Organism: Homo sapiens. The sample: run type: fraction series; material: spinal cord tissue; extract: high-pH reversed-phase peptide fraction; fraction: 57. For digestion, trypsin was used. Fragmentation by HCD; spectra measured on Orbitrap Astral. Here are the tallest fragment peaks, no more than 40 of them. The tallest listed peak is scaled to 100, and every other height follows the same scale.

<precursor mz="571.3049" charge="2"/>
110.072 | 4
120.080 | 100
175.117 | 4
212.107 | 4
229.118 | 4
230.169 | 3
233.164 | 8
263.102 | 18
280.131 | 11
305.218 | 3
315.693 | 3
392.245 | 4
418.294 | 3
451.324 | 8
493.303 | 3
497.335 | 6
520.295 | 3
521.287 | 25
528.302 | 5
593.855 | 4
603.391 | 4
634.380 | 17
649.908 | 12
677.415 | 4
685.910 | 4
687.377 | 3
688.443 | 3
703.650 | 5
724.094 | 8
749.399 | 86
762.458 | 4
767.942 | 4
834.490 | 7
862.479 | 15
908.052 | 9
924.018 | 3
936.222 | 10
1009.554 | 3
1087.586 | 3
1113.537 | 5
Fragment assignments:
F immonium: 120.080
b4: 749.399
b2: 521.287
y2-NH3: 263.102
b3: 634.380
b5: 862.479
y2: 280.131
a5: 834.490
b1: 392.245
ID internal: 229.118
b6: 1009.554
a2: 493.303
Candidates: {"(tmtpro)-SEIDLFN": "very high"}
PTMs: a TMTpro tag on the N-terminus | Chemical formula: C45[13C]7H81N9[15N]2O17 | Monoisotopic mass: 1140.5987 Da | Mass error: -3.1 ppm | Matched intensity: 68% | Bonds covered: 6 of 6 | Taxon: Homo sapiens | Observed mass: 1140.595 Da | Peptide ends: one end was not made by the enzyme